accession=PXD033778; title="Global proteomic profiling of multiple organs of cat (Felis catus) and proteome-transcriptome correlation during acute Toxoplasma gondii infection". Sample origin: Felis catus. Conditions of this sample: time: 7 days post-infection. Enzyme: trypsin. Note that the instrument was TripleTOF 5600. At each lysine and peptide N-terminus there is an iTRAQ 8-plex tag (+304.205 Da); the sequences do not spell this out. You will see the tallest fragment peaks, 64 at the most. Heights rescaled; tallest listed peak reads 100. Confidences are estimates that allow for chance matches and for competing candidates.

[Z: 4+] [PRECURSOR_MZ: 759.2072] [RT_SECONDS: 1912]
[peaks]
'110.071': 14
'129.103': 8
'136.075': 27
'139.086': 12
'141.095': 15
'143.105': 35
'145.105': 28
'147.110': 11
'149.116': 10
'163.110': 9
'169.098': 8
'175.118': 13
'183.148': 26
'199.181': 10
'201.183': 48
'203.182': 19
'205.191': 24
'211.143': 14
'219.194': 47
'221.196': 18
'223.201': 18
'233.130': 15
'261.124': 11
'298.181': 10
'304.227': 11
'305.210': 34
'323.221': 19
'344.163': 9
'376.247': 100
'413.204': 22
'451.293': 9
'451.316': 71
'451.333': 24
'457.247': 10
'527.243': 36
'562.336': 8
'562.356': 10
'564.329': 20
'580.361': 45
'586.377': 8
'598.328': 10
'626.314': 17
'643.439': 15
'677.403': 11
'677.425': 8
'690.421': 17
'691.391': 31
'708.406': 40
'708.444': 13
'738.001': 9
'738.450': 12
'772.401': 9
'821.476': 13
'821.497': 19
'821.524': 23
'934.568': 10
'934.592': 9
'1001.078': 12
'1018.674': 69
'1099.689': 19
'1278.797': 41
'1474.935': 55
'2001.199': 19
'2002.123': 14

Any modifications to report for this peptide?
No, none.

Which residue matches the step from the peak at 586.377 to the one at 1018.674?
That is a gap of 432.297, so it matches lysine (K) with an iTRAQ 8-plex tag (residue mass 432.300).

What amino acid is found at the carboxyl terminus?
K, lysine.

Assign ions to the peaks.
376.247 = b1 | 451.316 = y1 | 1018.674 = b4 | 1474.935 = b8 | 580.361 = y2 | 1278.797 = b6 | 708.406 = y3 | 527.243 = PLSDN internal | 305.210 = intact tag | 691.391 = y3-NH3 | 136.075 = immonium Y | 183.148 = PL-CO internal | 413.204 = PLSD internal | 821.497 = y4 | 2001.199 = b13 | 690.421 = y3-H2O | 626.314 = PLSDNV internal | 643.439 = PLK internal | 211.143 = PL internal | 821.476 = y12-NH3++ | 1001.078 = b13++ | 261.124 = PY internal | 562.356 = y2-H2O | 934.592 = y5 | 586.377 = b3

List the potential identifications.
1) APLKPYPVPLSDNVLIQEK [almost certain, 99%]

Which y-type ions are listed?
y1, y2, y3, y4 and y5.